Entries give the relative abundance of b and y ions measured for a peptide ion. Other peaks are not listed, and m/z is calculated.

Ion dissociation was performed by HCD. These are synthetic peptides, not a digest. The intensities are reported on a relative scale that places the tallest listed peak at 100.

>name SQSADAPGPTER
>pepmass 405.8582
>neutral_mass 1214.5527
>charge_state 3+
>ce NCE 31
mz[175.119] = 64 y(1)
mz[216.098] = 77 b(2)
mz[328.672] = 39 y(6)++
mz[405.209] = 30 y(3)
mz[489.194] = 26 b(5)
mz[502.262] = 27 y(4)
mz[559.283] = 100 y(5)
mz[656.336] = 52 y(6)
//

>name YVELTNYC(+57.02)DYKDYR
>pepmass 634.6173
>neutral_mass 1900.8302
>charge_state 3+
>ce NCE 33
mz[175.119] = 7 y(1)
mz[263.139] = 31 b(2)
mz[291.156] = 1 y(4)++
mz[338.182] = 100 y(2)
mz[372.687] = 2 y(5)++
mz[392.182] = 10 b(3)
mz[430.201] = 1 y(6)++
mz[453.209] = 12 y(3)
mz[505.266] = 1 b(4)
mz[510.216] = 5 y(7)++
mz[581.304] = 6 y(4)
mz[591.748] = 12 y(8)++
mz[648.769] = 11 y(9)++
mz[699.293] = 24 y(10)++
mz[720.356] = 1 b(6)
mz[725.321] = 1 b(11)++
mz[744.367] = 14 y(5)
mz[755.835] = 10 y(11)++
mz[820.357] = 14 y(12)++
mz[859.394] = 12 y(6)
mz[869.891] = 2 y(13)++
mz[1019.425] = 22 y(7)
mz[1182.488] = 13 y(8)
mz[1296.531] = 8 y(9)
mz[1397.579] = 6 y(10)
mz[1510.663] = 1 y(11)
//

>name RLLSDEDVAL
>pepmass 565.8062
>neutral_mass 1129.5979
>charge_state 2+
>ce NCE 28
mz[132.102] = 19 y(1)
mz[203.139] = 31 y(2)
mz[270.192] = 1 b(2)
mz[302.207] = 1 y(3)
mz[357.693] = 1 b(6)++
mz[383.277] = 4 b(3)
mz[415.206] = 7 b(7)++
mz[464.740] = 3 b(8)++
mz[470.309] = 2 b(4)
mz[500.259] = 2 b(9)++
mz[585.336] = 5 b(5)
mz[714.378] = 5 b(6)
mz[829.405] = 100 b(7)
mz[928.473] = 59 b(8)
mz[999.511] = 26 b(9)
//

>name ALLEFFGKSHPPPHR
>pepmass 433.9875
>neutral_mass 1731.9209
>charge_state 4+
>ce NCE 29
mz[175.119] = 23 y(1)
mz[185.128] = 24 b(2)
mz[253.645] = 19 y(4)++
mz[302.172] = 58 y(5)++
mz[370.701] = 3 y(6)++
mz[409.231] = 19 y(3)
mz[436.232] = 14 y(11)+++
mz[478.265] = 3 y(8)++
mz[479.246] = 6 y(12)+++
mz[506.283] = 38 y(4)
mz[506.775] = 31 y(9)++
mz[516.940] = 8 y(13)+++
mz[580.310] = 38 y(10)++
mz[603.336] = 100 y(5)
mz[653.844] = 63 y(11)++
mz[718.365] = 31 y(12)++
mz[740.395] = 10 y(6)
mz[827.427] = 11 y(7)
mz[1012.544] = 2 y(9)
//

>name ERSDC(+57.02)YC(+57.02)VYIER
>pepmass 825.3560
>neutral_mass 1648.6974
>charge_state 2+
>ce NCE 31
mz[175.119] = 72 y(1)
mz[286.151] = 15 b(2)
mz[304.162] = 15 y(2)
mz[373.183] = 6 b(3)
mz[417.246] = 11 y(3)
mz[486.171] = 4 b(7)++
mz[488.210] = 79 b(4)
mz[535.705] = 6 b(8)++
mz[580.309] = 26 y(4)
mz[617.237] = 6 b(9)++
mz[648.241] = 5 b(5)
mz[679.377] = 17 y(5)
mz[760.835] = 100 y(11)++
mz[811.304] = 6 b(6)
mz[839.408] = 27 y(6)
mz[971.335] = 9 b(7)
mz[1002.471] = 20 y(7)
mz[1070.403] = 31 b(8)
mz[1162.502] = 80 y(8)
mz[1233.466] = 28 b(9)
mz[1277.529] = 13 y(9)
mz[1346.550] = 18 b(10)
mz[1364.561] = 30 y(10)
mz[1475.593] = 31 b(11)
//

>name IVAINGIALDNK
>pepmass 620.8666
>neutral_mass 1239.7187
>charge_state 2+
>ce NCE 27
mz[147.113] = 4 y(1)
mz[213.160] = 66 b(2)
mz[261.156] = 11 y(2)
mz[284.197] = 52 b(3)
mz[376.183] = 11 y(3)
mz[397.281] = 7 b(4)
mz[422.730] = 1 y(8)++
mz[479.272] = 1 y(9)++
mz[489.267] = 9 y(4)
mz[511.324] = 4 b(5)
mz[514.790] = 3 y(10)++
mz[560.304] = 26 y(5)
mz[564.325] = 4 y(11)++
mz[568.345] = 3 b(6)
mz[673.388] = 5 y(6)
mz[681.429] = 2 b(7)
mz[730.409] = 25 y(7)
mz[752.466] = 1 b(8)
mz[844.452] = 65 y(8)
mz[865.551] = 1 b(9)
mz[957.536] = 29 y(9)
mz[1028.573] = 100 y(10)
mz[1127.642] = 7 y(11)
//

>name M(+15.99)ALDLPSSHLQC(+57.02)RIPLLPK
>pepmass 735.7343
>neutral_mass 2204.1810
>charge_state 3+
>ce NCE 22
mz[147.113] = 14 y(1)
mz[219.080] = 32 b(2)
mz[244.166] = 17 y(2)
mz[332.164] = 37 b(3)
mz[447.191] = 29 b(4)
mz[560.275] = 22 b(5)
mz[731.422] = 7 y(12)++
mz[823.464] = 100 y(14)++
mz[880.006] = 34 y(15)++
mz[924.977] = 6 b(16)++
mz[937.519] = 75 y(16)++
mz[981.519] = 29 b(17)++
mz[994.062] = 33 y(17)++
mz[1029.580] = 24 y(18)++
//